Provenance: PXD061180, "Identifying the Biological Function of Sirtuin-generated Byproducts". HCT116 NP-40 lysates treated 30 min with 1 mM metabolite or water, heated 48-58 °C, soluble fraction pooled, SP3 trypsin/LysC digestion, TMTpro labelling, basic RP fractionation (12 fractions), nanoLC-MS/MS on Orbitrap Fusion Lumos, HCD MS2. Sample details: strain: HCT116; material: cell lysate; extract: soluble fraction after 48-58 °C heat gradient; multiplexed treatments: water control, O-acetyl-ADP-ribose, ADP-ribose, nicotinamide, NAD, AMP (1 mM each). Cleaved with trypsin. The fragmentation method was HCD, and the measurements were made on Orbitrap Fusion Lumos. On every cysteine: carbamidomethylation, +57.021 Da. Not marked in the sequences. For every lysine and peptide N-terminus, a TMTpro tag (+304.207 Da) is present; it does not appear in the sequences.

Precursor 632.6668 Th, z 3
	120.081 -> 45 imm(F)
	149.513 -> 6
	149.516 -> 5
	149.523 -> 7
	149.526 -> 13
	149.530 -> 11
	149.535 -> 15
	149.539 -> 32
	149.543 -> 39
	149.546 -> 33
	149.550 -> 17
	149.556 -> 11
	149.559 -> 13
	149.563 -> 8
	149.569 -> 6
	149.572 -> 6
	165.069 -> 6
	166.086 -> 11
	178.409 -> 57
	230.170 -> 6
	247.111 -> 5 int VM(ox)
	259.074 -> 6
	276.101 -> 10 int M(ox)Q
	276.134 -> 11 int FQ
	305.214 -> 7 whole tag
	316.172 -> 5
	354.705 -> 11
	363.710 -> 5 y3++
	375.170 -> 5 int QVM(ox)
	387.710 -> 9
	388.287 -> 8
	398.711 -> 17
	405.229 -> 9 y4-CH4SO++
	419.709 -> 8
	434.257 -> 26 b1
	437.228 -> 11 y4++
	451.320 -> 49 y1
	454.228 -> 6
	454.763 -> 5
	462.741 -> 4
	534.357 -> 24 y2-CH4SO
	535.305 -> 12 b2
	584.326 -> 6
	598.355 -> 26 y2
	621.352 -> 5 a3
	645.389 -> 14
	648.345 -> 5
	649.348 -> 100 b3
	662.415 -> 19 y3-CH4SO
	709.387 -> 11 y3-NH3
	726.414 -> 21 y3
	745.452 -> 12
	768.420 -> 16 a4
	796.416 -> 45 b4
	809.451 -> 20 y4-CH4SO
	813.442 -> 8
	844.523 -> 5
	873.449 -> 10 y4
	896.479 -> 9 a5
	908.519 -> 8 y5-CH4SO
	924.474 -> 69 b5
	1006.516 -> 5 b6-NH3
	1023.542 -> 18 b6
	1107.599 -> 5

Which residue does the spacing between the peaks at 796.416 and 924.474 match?
The separation is 128.058, consistent with glutamine (Q) at residue mass 128.059.

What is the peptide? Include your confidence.
ETNFQVM(ox)QM(ox)K (secure)

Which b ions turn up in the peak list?
b1, b2, b3, b4, b5 and b6.